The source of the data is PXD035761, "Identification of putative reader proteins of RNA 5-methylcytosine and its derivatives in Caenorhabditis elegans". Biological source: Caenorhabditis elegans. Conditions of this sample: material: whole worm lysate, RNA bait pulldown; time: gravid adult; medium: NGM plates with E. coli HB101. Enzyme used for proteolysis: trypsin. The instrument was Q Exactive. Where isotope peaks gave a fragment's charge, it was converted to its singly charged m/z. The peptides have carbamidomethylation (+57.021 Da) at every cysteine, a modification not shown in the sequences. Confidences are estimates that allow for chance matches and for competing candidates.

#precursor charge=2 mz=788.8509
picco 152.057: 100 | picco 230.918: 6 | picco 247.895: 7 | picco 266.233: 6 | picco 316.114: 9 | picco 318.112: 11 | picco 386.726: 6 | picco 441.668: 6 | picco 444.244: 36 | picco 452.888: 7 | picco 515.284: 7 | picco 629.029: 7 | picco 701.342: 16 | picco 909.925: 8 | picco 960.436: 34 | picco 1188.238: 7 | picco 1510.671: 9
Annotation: y4 = 444.244, y9 = 960.436, y7 = 701.342, b3 = 318.112, internal ADE = 316.114, y5 = 515.284
Top hit: MADEAVCVGEAPT[+27.9949]AK
Match probability: 40%
Precursor neutral mass: 1575.687 Da